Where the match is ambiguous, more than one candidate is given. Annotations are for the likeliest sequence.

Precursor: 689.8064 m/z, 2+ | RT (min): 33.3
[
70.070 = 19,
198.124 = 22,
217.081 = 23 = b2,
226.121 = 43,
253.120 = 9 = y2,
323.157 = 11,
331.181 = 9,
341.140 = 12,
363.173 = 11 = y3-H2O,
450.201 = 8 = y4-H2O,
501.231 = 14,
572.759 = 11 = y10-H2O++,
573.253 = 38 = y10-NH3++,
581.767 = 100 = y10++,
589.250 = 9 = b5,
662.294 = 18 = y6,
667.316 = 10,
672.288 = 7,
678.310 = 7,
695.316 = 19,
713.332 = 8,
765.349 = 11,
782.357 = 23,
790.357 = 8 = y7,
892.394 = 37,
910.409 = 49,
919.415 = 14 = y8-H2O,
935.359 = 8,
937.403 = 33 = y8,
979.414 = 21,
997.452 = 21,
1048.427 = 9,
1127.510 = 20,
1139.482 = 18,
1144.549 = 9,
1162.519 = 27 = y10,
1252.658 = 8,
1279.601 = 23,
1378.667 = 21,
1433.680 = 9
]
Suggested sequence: SEPQFQGHSQSF
Match probability: 0.90
Could also be: none
Precursor mass error: +2.4 ppm
Intensity explained: 40%
From protein: Beta/gamma crystallin domain-containing protein 1 (CRYBG1, Q9Y4K1)
Protein positions: 1829-1840
Species: Homo sapiens
Residues the ladder does not order: S1-E2, P3-Q4, G7-Q10, S11-F12

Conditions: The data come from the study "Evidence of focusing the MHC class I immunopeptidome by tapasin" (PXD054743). The biological material was derived from Homo sapiens. Prep note: protease digestion skipped. Source instrument: TripleTOF 5600.